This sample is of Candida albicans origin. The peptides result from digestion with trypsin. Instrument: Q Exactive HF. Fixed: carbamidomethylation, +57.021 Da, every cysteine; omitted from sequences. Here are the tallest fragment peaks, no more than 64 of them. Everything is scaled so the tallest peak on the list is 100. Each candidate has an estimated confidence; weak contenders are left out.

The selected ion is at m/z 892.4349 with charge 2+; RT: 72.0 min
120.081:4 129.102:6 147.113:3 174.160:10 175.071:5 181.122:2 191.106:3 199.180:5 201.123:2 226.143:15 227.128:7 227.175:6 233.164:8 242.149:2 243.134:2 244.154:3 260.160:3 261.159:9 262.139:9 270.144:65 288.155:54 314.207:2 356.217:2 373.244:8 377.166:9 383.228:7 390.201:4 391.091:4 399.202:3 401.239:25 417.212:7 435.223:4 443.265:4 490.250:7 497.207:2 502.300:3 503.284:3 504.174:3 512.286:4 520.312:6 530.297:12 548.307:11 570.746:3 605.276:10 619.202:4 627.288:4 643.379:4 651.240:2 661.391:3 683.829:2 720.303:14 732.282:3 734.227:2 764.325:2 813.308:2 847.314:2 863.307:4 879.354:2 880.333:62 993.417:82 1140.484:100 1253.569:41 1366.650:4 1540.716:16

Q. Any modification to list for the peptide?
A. Modifications to report: none.

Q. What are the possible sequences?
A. DKSSILFLCDDLDDK
Chance of being right: 0.90

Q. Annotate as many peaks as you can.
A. 147.113 y1; 262.139 y2; 377.166 y3; 490.250 y4; 605.276 y5; 720.303 y6; 880.333 y7; 993.417 y8; 497.207 y8^2+; 1140.484 y9; 570.746 y9^2+; 1253.569 y10; 627.288 y10^2+; 1366.650 y11; 683.829 y11^2+; 1540.716 y13; 129.102 y1-H2O; 863.307 y7-NH3; 175.071 internal-SS; 199.180 internal-IL-CO; 201.123 internal-SI; 227.175 internal-IL; 233.164 internal-LF-CO; 261.159 internal-LF; 270.144 internal-SSI-H2O; 288.155 internal-SSI; 314.207 internal-SIL; 391.091 internal-CDD; 401.239 internal-SSIL; 504.174 internal-LCDD; 120.081 imm(F)